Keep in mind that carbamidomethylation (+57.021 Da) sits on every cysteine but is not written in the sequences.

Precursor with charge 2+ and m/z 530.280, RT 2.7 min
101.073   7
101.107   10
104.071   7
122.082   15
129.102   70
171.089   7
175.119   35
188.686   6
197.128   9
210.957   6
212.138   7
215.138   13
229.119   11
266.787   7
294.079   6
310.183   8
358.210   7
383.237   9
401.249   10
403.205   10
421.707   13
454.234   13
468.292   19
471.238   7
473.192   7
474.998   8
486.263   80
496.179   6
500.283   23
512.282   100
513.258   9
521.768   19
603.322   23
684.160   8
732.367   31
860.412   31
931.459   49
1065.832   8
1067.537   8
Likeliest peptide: KAQESINNR (99%)
Modified residues: none | Elemental formula: C42H74N16O16 | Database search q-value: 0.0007 | From protein: Ribosomal protein eL8/eL30/eS12/Gadd45 domain-containing protein (AXG93_2528s2050, A0A176WNZ1) | Taxon: Marchantia polymorpha | Order taken from the database: S5-I6
Explained peaks: y1 at 175.119; y3 at 403.205; y5 at 603.322; y6 at 732.367; y7 at 860.412; y8 at 931.459; y7-H2O^2 at 421.707; b3-H2O at 310.183; a1 at 101.107; parent-NH3^2 at 521.768; Imm-Q at 101.073

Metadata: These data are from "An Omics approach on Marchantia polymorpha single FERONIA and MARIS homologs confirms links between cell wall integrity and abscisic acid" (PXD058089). Derived from Marchantia polymorpha. Conditions of this sample: run type: fraction series; material: thallus with rhizoids; pooled conditions: Tak-1, Tak-2, Mpfer-1, Mpmri-1; extract: strong cation exchange fractionation; fraction: SCX fraction 6. Protease for the digest: trypsin. The measurements used Q Exactive Plus as the mass spectrometer and HCD for fragmentation.